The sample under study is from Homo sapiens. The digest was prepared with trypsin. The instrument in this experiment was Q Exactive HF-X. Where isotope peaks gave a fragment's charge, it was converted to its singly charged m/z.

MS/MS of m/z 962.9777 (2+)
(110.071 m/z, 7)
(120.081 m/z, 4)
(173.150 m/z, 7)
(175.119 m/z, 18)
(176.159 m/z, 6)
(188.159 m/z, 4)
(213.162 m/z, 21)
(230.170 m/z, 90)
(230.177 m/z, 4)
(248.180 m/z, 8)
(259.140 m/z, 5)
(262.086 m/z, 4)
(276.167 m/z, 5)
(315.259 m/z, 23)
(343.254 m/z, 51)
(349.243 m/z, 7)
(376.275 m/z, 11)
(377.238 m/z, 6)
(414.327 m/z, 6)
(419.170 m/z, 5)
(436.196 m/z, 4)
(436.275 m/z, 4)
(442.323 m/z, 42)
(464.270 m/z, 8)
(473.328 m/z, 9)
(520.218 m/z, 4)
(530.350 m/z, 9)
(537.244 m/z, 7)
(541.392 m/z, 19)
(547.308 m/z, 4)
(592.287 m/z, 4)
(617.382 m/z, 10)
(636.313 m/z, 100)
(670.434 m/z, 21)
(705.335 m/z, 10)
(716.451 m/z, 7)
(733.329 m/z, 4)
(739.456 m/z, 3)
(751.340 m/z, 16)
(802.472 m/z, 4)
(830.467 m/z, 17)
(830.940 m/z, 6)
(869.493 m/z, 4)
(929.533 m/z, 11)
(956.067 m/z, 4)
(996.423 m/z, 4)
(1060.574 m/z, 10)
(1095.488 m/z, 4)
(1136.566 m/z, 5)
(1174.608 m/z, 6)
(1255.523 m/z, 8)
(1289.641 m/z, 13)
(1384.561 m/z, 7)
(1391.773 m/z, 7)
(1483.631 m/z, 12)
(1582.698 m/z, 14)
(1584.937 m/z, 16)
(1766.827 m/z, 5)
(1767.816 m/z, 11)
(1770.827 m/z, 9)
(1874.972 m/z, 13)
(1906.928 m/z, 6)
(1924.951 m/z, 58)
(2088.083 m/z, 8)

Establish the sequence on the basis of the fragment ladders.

Converting the precursor at m/z 962.9777 (2+) to neutral mass gives 1923.941 Da.

y series (read from the C-terminus; start 19.018, water plus a proton):
y1 175.119: +156.101 = R
y2 276.167: +101.048 = T
y3 436.196: +160.029 = C(+57.02)
y4 537.244: +101.048 = T
y5 636.313: +99.069 = V
y6 751.340: +115.027 = a mass that would fit D
y8 996.423: +245.083 = possibly M + N (order not shown)
y9 1095.488: +99.065 = V
y10 1255.523: +160.035 = C(+57.02)
y11 1384.561: +129.038 = E
y12 1483.631: +99.070 = V
y13 1582.698: +99.067 = V
How far from the last y ion to MH+? 342.25 = L/I with the terminal +229.16

Here is the b series, read from the N-terminus and starting from a proton (1.007):
b1 343.254: +342.247 = L/I with the terminal +229.16
b2 442.323: +99.069 = V
b3 541.392: +99.069 = V
b4 670.434: +129.042 = E
b5 830.467: +160.033 = C(+57.02)
b6 929.533: +99.066 = V
b7 1060.574: +131.041 = M
b8 1174.608: +114.034 = N
b9 1289.641: +115.033 = a mass that would fit D

These steps get as far as (tmt)-LVVEC(cam)VMN[115.033]VTC(cam)TR, leaving the gaps open. Mass does not tell L from I, so L stands for either.

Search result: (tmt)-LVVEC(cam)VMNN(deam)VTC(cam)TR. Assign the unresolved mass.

N(deam) weighs 115.027, for the gap of 115.033.
Total: 1923.942 Da calculated, 1923.941 Da from the precursor.

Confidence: 99%
Fragment annotation: y(5)+ (636.31); tag ion (230.17); prec+ (1924.95); b(1)+ (343.25); b(2)+ (442.32); a(1)+ (315.26); b(4)+ (670.43); b(3)+ (541.39); y(1)+ (175.12); b(5)+ (830.47); y(6)+ (751.34); y(13)+ (1582.70); b(9)+ (1289.64); y(12)+ (1483.63); b(6)+ (929.53); b(7)+ (1060.57); y(10)+ (1255.52); y(4)+ (537.24); y(11)+ (1384.56); a(2)+ (414.33); b(8)+ (1174.61); y(3)-NH3+ (419.17); y(2)-NH3+ (259.14); y(2)+ (276.17); a(5)+ (802.47); int. TC(cam) (262.09); y(6)-H2O+ (733.33); y(4)-NH3+ (520.22); y(8)+ (996.42); y(3)+ (436.20); y(9)+ (1095.49)